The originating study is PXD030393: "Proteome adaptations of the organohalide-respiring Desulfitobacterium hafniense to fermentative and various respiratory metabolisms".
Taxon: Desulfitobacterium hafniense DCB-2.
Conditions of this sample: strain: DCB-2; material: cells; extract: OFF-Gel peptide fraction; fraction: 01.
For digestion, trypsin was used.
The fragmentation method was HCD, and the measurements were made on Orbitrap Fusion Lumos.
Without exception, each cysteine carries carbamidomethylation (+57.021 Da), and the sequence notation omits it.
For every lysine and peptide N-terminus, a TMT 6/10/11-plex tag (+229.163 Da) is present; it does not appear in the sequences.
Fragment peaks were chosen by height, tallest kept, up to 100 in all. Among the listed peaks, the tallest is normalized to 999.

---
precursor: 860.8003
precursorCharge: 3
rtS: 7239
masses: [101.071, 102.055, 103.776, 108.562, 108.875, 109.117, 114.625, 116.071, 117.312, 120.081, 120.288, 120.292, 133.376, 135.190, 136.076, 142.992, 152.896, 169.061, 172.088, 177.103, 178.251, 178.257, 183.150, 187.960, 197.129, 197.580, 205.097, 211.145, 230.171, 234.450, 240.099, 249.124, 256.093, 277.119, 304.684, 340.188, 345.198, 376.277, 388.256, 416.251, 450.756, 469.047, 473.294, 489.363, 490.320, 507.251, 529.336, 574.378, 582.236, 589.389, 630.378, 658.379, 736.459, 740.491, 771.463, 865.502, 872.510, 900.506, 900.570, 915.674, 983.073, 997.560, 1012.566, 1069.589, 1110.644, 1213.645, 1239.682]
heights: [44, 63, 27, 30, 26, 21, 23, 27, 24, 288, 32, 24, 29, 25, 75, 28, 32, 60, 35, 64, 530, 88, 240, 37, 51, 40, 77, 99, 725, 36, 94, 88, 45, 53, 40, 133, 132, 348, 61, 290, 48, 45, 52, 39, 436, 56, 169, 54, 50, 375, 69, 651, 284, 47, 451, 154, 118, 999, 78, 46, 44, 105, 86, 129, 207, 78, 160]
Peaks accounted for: y1+ = 376.277 | y2+ = 490.320 | y3+ = 589.389 | y4+ = 736.459 | y5+ = 865.502 | y6+ = 1012.566 | y7+ = 1069.589 | y9+ = 1213.645 | b1+ = 416.251 | b2+ = 529.336 | b3+ = 658.379 | b4+ = 771.463 | b5+ = 900.506 | b6+ = 997.560 | b7+ = 1110.644 | b8+ = 1239.682 | y2-NH3+ = 473.294 | a1+ = 388.256 | a3+ = 630.378 | a5+ = 872.510 | internal-GF-CO = 177.103 | internal-PL-CO = 183.150 | internal-GF = 205.097 | internal-PL = 211.145 | internal-FE-CO = 249.124 | internal-FE = 277.119 | internal-IEP = 340.188 | imm. Q = 101.071 | imm. E = 102.055 | imm. F = 120.081 | cleaved tag = 230.171
Candidate: WIEIEPLEQGSGFEFVNK (0.99)
Elemental formula: C115[13C]8H184N24[15N]2O34 | Theoretical neutral mass: 2579.3677 Da | Intensity explained: 77% | Backbone bonds with an ion: 16 of 17 | Organism: Desulfitobacterium hafniense | Measured neutral mass: 2579.379 Da | Peptide ends: one end was not made by the enzyme | Stretches of unproven order: G10-S11